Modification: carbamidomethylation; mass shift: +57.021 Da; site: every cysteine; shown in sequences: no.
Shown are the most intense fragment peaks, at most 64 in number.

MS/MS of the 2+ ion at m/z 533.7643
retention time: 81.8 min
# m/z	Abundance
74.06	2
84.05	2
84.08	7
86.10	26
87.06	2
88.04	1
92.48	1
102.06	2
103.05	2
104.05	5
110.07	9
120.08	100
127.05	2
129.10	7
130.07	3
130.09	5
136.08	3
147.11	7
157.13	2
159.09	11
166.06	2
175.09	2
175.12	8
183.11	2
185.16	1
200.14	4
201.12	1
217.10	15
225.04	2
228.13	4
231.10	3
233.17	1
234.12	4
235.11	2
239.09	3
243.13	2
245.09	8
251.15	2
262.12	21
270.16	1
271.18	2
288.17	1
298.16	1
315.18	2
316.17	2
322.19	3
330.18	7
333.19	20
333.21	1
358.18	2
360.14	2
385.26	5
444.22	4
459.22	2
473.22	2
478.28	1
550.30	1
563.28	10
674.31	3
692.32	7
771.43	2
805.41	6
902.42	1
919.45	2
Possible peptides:
1. FNLETEWK	0.99
Modified residues: none; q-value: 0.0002; Protein: Dynamin-like GTPase OPA1, mitochondrial (opa1, A0A8C4FBA7); Residues: 648-655; Taxon: Dicentrarchus labrax; Measured neutral mass: 1065.514 Da
Annotated peaks: imm F (120.08); imm L/I (86.10); b2 (262.12); y2 (333.19); imm W (159.09); y4 (563.28); b2-NH3 (245.09); imm K-NH3 (84.08); y1 (147.11); y5 (692.32); y1-H2O (129.10); y6 (805.41); y1-NH3 (130.09); a2 (234.12); internal-NL-CO (200.14); internal-NL (228.13); y3-H2O (444.22); y5-H2O (674.31); internal-ET (231.10); imm E (102.06); internal-LE (243.13); y7 (919.45); b3-NH3 (358.18); imm E-H2O (84.05); internal-ETE (360.14); imm N (87.06); imm T (74.06); y2-NH3 (316.17); internal-LETE (473.22); y2-H2O (315.18); y7-NH3 (902.42)

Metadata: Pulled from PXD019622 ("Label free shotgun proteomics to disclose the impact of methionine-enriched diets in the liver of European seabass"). Species sampled: Dicentrarchus labrax. Conditions of this sample: material: liver; time: 85 days of feeding. For digestion, trypsin was used. Instrument for these spectra: Q Exactive.